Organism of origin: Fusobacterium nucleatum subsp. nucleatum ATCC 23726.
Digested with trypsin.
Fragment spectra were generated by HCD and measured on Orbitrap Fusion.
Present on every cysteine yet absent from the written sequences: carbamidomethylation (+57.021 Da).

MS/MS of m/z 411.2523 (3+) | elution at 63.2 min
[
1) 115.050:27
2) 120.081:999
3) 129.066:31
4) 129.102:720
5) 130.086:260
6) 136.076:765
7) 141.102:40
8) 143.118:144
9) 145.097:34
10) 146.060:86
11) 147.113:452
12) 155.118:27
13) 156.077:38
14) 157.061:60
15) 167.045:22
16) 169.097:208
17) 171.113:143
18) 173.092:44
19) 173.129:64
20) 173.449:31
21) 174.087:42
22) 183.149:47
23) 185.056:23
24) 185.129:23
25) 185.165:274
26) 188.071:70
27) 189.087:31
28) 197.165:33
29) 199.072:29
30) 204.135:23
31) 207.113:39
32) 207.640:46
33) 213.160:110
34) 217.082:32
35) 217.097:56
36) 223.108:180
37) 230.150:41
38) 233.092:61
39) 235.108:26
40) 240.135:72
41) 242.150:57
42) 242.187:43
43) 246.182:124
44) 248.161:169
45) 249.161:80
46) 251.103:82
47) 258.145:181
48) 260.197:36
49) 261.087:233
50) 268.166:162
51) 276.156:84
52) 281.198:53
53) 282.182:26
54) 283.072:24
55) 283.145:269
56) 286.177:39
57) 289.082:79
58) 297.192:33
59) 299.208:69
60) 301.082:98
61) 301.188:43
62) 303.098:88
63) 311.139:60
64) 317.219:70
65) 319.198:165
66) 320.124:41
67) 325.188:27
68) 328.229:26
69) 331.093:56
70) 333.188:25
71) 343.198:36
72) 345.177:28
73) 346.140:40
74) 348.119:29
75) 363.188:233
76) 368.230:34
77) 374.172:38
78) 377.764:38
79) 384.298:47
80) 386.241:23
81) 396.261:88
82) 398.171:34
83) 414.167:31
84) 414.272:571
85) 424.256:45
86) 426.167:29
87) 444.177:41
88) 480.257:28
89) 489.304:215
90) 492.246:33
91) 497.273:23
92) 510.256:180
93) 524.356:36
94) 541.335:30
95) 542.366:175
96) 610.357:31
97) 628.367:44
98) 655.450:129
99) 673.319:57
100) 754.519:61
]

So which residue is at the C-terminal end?
K, lysine.

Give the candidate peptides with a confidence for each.
NSYLVIKPAVK [99%]

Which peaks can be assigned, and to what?
147.113 -> y1 | 246.182 -> y2 | 317.219 -> y3 | 414.272 -> y4 | 207.640 -> y4++ | 542.366 -> y5 | 655.450 -> y6 | 328.229 -> y6++ | 754.519 -> y7 | 377.764 -> y7++ | 129.102 -> y1-H2O | 130.086 -> y1-NH3 | 396.261 -> y4-H2O | 185.056 -> b2-NH3 | 348.119 -> b3-NH3 | 174.087 -> a2 | 268.166 -> int(PAV) | 297.192 -> int(KPA) | 136.076 -> immonium Y
Probably mixed in: KAVIESIGIATK, 3+, precursor 410.59. Ions: 248.161 -> y2 | 299.208 -> b3 | 319.198 -> y3 | 489.304 -> y5 | 541.335 -> b5 | 628.367 -> b6